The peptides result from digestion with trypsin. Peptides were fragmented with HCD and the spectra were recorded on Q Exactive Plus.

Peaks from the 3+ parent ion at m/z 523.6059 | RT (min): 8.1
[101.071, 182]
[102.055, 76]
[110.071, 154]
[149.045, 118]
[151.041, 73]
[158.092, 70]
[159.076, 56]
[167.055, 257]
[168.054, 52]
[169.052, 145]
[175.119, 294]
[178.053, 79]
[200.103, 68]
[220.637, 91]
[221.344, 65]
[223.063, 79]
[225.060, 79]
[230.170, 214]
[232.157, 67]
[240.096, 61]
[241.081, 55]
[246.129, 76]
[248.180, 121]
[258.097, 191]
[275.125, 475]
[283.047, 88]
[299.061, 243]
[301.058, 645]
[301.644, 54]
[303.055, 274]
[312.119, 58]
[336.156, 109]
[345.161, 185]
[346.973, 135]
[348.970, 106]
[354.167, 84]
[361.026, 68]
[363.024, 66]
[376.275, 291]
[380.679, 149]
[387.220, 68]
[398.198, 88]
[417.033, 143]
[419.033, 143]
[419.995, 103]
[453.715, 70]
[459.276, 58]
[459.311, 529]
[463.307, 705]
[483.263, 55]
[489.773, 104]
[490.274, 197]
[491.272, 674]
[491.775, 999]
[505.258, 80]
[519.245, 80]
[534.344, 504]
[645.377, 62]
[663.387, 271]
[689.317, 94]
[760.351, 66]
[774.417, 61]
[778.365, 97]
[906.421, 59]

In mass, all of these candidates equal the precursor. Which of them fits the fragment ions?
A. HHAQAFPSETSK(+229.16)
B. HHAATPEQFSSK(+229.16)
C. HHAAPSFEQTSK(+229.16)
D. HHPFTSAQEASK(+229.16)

HHPFTSAQEASK(+229.16), listed as D. Ion matches (b and y): 4 for A, 4 for B, 4 for C and 11 for D.

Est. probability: 0.99
Annotated peaks:
376.275 y1
463.307 y2
232.157 y2^2
534.344 y3
663.387 y4
275.125 b2
519.245 b4
354.167 b6^2
778.365 b7
906.421 b8
453.715 b8^2
645.377 y4-H2O
774.417 y5-NH3
387.220 y5-H2O^2
301.644 b5-H2O^2
689.317 b6-H2O
345.161 b6-H2O^2
760.351 b7-H2O
380.679 b7-H2O^2
336.156 internal-FTS
101.071 imm. Q
102.055 imm. E
110.071 imm. H
230.170 intact tag